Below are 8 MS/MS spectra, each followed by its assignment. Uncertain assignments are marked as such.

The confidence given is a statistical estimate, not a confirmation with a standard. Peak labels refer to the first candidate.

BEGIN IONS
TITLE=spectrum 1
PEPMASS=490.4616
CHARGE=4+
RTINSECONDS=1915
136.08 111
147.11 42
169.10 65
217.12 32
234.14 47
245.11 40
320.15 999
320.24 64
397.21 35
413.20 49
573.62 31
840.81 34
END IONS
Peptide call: no peptide assigned

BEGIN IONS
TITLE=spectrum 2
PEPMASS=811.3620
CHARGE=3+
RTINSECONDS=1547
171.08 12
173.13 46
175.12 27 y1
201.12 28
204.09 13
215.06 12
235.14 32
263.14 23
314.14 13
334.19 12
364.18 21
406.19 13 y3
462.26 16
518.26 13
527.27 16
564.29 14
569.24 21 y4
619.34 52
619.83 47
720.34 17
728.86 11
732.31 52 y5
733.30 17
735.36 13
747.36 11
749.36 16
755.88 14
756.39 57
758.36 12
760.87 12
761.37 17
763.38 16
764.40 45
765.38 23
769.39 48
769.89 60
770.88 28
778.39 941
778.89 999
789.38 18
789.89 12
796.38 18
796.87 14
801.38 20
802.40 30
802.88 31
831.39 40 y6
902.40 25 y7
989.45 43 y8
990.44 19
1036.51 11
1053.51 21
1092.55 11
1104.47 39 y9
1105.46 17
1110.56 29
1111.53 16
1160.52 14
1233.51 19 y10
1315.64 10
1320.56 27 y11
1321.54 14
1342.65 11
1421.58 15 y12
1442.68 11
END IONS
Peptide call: TAYM(+15.99)QLSSLTSEDSAVYYC(+57.02)AR
Estimated confidence: 90%

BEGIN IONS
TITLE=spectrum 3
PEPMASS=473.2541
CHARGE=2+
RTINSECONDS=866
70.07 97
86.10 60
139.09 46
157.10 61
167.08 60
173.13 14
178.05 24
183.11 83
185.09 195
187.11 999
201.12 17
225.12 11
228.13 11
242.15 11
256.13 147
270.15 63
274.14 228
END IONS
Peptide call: none found

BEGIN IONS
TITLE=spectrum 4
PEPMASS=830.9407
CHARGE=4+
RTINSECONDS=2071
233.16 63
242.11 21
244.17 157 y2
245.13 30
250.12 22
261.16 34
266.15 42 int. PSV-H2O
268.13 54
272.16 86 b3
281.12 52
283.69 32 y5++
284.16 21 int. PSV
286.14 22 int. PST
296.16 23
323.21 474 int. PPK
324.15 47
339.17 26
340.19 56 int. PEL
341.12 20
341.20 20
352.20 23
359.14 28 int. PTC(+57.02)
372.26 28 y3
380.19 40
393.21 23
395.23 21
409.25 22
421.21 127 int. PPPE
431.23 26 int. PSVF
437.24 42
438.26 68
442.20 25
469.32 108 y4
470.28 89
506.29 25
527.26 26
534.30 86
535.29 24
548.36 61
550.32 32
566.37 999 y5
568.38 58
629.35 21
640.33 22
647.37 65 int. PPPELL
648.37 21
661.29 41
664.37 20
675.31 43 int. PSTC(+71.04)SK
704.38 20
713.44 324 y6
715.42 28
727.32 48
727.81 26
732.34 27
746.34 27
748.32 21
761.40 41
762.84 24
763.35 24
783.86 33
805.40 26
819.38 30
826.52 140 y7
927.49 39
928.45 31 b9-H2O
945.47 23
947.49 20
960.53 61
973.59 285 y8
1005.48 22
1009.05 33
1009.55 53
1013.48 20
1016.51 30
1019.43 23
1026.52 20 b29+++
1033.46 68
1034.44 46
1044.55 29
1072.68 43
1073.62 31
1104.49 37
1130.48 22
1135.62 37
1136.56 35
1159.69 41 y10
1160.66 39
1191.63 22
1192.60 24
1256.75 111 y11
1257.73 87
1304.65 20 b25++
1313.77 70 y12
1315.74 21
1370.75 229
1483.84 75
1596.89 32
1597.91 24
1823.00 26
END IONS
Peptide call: TVAPSTC(+71.04)SKPTC(+57.02)PPPELLGGPSVFIFPPKPK
Estimated confidence: 30%

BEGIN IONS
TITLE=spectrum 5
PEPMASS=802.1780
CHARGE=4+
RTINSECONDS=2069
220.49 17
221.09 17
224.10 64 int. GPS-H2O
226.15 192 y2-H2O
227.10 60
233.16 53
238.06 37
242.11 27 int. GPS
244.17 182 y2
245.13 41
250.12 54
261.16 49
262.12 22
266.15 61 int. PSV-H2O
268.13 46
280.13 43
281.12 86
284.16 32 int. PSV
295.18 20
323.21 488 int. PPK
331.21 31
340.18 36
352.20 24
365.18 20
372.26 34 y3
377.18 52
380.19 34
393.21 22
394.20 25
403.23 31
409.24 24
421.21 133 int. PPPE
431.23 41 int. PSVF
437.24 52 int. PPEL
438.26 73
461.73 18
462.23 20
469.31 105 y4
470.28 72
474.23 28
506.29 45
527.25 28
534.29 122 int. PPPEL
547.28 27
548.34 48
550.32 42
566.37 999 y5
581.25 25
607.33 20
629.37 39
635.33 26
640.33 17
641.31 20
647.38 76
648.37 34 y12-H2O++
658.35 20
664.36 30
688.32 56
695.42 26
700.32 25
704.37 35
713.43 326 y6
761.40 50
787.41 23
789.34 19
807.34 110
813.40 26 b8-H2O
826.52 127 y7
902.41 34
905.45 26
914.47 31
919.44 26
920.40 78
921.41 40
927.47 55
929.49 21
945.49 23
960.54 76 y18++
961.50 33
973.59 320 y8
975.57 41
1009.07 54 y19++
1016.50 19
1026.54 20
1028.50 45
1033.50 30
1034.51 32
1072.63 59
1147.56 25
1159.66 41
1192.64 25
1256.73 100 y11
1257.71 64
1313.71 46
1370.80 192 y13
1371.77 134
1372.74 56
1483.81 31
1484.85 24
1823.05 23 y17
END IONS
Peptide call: VAPSTC(+57.02)SKPTC(+57.02)PPPELLGGPSVFIFPPKPK
Estimated confidence: 90%

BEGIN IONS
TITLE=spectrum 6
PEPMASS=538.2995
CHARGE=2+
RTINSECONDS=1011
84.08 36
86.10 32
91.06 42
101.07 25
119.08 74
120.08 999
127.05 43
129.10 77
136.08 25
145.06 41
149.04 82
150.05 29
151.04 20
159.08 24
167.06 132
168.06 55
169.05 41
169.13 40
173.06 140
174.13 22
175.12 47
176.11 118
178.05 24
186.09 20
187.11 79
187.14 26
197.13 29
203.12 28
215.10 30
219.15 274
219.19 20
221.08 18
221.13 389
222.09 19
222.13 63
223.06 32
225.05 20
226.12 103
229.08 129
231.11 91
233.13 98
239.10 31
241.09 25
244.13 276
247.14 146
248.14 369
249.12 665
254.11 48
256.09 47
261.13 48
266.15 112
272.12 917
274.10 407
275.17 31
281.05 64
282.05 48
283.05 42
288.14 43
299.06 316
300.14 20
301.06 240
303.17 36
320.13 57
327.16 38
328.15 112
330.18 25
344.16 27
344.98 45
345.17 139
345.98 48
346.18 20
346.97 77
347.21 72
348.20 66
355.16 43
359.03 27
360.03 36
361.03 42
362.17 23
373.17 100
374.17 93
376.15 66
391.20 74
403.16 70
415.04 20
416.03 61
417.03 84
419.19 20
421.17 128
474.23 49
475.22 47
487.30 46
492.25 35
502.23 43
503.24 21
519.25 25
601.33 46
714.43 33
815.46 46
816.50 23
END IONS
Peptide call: no reliable match

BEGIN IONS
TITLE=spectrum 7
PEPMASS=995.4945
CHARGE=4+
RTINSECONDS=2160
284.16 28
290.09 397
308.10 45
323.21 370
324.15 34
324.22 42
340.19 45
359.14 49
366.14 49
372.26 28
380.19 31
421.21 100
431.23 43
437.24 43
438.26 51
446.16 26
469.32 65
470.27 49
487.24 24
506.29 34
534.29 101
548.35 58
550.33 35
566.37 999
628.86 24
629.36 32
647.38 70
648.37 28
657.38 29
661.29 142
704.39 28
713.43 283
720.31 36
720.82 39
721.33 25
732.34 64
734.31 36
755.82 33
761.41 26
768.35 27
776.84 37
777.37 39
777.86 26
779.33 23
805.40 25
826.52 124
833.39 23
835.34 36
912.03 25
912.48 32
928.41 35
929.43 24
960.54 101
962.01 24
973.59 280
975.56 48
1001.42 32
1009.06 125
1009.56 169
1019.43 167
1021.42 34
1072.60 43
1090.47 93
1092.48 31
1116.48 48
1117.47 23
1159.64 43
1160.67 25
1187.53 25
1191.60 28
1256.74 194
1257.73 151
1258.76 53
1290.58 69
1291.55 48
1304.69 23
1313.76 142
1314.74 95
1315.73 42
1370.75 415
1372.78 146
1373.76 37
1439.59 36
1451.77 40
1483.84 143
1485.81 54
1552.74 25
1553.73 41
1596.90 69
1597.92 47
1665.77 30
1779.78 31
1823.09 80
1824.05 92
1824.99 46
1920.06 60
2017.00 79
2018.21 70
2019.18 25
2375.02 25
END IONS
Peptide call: unidentified

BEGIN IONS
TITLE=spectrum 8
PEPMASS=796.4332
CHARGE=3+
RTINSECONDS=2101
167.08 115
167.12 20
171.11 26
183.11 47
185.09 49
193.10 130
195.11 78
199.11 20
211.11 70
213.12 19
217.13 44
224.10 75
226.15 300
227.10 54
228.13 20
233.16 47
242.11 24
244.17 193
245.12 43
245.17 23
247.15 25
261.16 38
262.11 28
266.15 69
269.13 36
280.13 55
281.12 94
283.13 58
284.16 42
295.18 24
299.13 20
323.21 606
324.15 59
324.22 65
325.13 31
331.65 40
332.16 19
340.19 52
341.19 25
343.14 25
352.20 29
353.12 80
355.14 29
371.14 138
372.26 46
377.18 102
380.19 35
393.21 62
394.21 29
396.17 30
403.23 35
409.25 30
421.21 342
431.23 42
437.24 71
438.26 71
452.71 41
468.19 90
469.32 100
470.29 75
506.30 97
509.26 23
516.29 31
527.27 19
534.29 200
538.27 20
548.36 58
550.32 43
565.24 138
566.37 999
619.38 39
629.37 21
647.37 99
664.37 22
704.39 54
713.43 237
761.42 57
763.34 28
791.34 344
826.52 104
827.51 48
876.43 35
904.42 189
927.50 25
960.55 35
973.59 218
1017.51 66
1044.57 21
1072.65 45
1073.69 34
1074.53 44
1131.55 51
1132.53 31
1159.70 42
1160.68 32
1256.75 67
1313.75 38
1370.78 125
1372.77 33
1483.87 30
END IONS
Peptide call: no confident match

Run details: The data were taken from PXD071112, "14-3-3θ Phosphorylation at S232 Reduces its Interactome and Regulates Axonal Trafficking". organism=Mus musculus. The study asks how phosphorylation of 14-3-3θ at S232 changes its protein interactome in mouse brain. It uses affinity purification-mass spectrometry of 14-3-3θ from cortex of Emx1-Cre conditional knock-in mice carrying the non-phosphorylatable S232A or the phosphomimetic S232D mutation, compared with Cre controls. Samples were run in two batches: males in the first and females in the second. Cortex lysed in 0.5% NP-40 buffer, anti-14-3-3θ immunoprecipitation on Dynabeads, SDS-PAGE lane cut into three molecular mass fractions, in-gel trypsin digestion, nanoLC-MS/MS on an Orbitrap Velos Pro, SEQUEST search. Digestion protease: trypsin. The measurements used LTQ Orbitrap Velos as the mass spectrometer and HCD for fragmentation.